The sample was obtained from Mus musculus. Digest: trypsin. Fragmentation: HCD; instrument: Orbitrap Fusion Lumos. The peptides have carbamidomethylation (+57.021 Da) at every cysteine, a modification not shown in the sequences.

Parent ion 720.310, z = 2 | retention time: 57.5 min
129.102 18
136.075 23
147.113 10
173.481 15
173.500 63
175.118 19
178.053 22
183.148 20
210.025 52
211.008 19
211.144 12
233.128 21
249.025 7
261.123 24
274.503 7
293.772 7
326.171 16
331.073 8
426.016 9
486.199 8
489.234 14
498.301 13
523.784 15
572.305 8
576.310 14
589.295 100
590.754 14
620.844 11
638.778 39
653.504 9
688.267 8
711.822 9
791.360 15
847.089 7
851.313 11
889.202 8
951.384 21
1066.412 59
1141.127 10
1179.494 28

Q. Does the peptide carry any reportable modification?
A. Yes. The peptide carries the following: deamidation on N4.

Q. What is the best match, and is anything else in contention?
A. YPLN[Deamidated]CSDPTSER (prob. 99%)

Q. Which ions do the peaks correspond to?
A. 136.075 is Y immonium, 175.118 is y1, 183.148 is PL-CO internal, 211.144 is PL internal, 233.128 is a2, 261.123 is b2, 326.171 is PLN[Deamidated] internal, 486.199 is PLN[Deamidated]C internal, 489.234 is b4, 589.295 is y5, 638.778 is y11++, 791.360 is y7, 951.384 is y8, 1066.412 is y9, 1179.494 is y10

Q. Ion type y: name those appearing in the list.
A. y1, y5, y7, y8, y9, y10 and y11.

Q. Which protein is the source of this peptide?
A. Tyrosine-protein phosphatase non-receptor type 6 (Ptpn6, P29351), residues 98 to 109.